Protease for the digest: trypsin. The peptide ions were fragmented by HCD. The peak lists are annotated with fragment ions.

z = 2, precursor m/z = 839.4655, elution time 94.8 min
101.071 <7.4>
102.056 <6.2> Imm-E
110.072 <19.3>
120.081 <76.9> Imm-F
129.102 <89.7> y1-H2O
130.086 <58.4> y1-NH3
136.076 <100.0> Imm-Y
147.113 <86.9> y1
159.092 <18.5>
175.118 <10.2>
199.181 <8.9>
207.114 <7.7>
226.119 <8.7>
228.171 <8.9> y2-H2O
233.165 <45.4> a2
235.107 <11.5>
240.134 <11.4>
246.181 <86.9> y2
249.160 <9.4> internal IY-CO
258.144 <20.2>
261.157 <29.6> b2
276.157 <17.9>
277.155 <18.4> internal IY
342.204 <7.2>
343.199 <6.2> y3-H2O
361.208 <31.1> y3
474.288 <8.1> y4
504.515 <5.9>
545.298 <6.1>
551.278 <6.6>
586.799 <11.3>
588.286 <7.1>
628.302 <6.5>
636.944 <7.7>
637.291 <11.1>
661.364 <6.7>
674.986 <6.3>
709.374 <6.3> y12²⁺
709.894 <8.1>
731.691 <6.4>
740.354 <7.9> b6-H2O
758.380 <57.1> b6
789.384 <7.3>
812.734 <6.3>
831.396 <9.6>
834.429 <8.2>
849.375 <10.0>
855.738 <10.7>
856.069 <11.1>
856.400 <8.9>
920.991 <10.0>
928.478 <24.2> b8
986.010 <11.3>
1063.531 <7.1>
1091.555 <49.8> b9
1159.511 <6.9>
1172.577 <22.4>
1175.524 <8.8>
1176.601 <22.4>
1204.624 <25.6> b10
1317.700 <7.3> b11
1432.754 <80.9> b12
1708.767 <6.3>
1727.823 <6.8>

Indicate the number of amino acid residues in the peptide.
It contains 14 residues.

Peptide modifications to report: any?
Yes, record deamidation on N6.

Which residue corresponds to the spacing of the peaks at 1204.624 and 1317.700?
A difference of 113.076 is observed; it matches leucine or isoleucine (L/I), residue mass 113.084.

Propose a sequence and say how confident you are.
FIPREN(deam)GIYLIDVK (near certain, 98%)

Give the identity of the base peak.
Ion Imm-Y is the peak at m/z 136.076: the immonium ion of tyrosine.

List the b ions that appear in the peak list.
b2, b6, b8, b9, b10, b11 and b12.